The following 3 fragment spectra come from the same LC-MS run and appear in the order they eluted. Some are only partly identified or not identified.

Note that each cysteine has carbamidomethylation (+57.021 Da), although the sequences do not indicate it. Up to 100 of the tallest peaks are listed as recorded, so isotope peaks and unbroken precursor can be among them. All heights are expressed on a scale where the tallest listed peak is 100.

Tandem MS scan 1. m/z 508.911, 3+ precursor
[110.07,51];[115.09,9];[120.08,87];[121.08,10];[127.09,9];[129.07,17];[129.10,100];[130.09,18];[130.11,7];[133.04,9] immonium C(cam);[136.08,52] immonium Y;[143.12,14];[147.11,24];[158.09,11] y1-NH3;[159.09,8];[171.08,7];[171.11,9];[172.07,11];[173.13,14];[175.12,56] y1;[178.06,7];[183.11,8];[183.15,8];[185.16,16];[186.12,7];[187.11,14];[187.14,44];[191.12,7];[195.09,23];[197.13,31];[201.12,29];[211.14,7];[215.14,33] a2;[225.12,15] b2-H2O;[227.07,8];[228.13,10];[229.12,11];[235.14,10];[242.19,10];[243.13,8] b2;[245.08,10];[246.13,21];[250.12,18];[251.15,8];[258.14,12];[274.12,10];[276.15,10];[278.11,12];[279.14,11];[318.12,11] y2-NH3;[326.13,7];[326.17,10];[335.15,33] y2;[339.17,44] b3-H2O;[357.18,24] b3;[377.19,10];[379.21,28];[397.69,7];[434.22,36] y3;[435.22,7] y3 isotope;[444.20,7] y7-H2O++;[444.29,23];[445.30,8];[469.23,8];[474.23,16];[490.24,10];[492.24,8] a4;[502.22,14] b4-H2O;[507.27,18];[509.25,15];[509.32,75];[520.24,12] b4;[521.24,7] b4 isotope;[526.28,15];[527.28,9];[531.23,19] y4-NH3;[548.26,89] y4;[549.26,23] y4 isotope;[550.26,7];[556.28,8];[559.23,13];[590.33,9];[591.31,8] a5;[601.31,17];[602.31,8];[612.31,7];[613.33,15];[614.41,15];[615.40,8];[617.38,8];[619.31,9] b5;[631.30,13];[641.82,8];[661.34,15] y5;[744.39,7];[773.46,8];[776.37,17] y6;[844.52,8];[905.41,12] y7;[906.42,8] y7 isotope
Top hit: EINYVEDINVCR selected as M+1
Chance of being right: 99%
Close rivals: none found

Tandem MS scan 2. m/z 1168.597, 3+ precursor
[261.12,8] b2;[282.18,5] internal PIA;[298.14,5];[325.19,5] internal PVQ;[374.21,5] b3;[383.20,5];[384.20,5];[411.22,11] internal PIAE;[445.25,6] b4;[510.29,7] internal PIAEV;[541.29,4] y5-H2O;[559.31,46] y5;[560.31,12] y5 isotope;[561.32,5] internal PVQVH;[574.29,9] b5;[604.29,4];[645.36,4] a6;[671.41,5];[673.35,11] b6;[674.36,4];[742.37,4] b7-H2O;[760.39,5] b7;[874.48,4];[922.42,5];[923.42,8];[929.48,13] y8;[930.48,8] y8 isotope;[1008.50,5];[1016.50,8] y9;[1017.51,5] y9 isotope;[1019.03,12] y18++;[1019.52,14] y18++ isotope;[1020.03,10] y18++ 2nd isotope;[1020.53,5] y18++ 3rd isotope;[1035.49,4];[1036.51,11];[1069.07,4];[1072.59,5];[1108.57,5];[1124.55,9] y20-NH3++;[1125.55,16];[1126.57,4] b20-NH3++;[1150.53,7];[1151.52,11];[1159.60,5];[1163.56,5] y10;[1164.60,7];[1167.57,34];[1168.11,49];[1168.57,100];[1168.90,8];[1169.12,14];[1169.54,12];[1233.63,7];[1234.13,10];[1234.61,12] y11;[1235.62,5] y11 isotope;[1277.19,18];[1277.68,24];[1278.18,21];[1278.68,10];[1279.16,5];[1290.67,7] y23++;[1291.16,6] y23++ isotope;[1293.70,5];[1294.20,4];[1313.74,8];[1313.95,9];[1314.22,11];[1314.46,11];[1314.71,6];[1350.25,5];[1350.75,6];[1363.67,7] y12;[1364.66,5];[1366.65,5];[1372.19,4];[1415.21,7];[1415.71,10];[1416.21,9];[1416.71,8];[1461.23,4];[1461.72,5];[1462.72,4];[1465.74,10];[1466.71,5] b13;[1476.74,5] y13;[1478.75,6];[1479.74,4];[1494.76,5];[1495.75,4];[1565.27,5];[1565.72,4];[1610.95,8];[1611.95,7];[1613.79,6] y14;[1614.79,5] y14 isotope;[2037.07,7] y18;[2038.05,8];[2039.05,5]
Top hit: YPIAEVSYLSDEVPVQVHLEAFSPCIPLDSK selected as M+1
Chance of being right: 90%
Close rivals: none found

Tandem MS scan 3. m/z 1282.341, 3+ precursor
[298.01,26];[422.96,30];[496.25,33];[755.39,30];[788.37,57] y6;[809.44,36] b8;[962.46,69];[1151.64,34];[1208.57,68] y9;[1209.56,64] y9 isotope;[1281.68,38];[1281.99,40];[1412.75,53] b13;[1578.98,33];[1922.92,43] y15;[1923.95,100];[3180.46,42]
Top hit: VPISGQQVVEIFDPVVVIPEELVFPWHPQMEQR selected as M+3
Chance of being right: 60%
Close rivals: none found

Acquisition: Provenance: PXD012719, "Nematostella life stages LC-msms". Material from Nematostella vectensis was analysed. Protein cleavage by trypsin. Which instrument and fragmentation? Q Exactive and HCD.